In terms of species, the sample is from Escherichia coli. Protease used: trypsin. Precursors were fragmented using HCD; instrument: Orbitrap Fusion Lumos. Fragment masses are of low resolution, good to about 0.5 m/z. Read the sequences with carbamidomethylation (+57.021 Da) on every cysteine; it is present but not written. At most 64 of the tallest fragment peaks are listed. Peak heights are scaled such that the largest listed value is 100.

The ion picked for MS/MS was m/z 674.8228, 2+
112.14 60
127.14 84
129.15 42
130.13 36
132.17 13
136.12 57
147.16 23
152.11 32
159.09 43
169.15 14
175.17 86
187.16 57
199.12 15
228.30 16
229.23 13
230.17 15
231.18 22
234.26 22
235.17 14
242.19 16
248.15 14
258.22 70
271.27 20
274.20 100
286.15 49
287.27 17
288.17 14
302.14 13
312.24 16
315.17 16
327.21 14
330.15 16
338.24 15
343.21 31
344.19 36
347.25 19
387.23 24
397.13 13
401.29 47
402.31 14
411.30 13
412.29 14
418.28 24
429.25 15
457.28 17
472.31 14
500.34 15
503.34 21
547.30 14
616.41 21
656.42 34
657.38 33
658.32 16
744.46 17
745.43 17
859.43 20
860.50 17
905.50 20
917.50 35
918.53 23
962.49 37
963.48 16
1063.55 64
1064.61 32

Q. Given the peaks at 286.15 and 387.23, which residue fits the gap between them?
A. The spacing comes out at 101.08. That corresponds to threonine (T), residue mass 101.05.

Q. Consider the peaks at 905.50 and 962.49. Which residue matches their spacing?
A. The step is 56.99; glycine (G) has residue mass 57.02 and matches it.

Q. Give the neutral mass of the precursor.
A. Mass (neutral) 1347.631 Da, computed as (m/z − 1.00728) × 2.

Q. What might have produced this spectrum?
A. VWTGGGDEEALSK, probability 0.99

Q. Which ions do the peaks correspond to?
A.
ion	m/z
a2	258.22
y11	1063.55
b2	286.15
y4-NH3	401.29
immonium W	159.09
y1-H2O	129.15
y10	962.49
y11+i	1064.61
y4	418.28
b3	387.23
y1	147.16
y2	234.26
y9	905.50
y3	347.25
y10+i	963.48
y4-NH3+i	402.31
y5	547.30

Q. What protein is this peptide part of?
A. Fumarate hydratase class I (AU473_28265, A0AAN1AND0), residues 121 to 133; the same sequence is also encoded elsewhere (other genes: 1).

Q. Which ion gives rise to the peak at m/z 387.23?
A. Peak at m/z 387.23, assigned b3: the first 3 residues (VWT), charge 1+.

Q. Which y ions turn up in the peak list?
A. y1, y2, y3, y4, y5, y9, y10 and y11.

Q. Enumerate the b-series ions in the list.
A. b2 and b3.